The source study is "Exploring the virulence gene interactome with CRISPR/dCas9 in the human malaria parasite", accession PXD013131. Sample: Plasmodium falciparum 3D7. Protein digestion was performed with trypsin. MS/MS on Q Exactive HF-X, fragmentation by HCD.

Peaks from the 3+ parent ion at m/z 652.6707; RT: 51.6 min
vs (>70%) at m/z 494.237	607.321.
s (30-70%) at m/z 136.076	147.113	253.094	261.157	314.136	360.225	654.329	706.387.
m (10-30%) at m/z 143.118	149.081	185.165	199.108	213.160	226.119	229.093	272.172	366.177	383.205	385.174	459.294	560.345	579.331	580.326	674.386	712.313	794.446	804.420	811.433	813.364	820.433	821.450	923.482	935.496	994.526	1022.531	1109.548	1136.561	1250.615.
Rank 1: HDLQIVNNSNFNTVVNK, 99%
Modifications: none
Molecular formula: C84H134N26O28
Monoisotopic mass: 1954.9861 Da
Intensity explained: 61%
Backbone bonds with an ion: 15 of 16
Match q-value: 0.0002
Protein: Thioredoxin-like mero protein (PF3D7_1104400, Q8IIV8)
Position in protein: 33-49
Organism: Plasmodium falciparum
Order not fixed by the main ion series: H1-D2
Fragment annotation: 147.113 = y1; 185.165 = internal IV-CO; 213.160 = internal IV; 229.093 = internal NN; 253.094 = b2; 261.157 = y2; 360.225 = y3; 366.177 = b3; 459.294 = y4; 494.237 = b4; 560.345 = y5; 607.321 = b5; 674.386 = y6; 706.387 = b6; 804.420 = y7-NH3; 820.433 = b7; 821.450 = y7; 935.496 = y8; 1022.531 = y9; 1136.561 = y10; 1250.615 = y11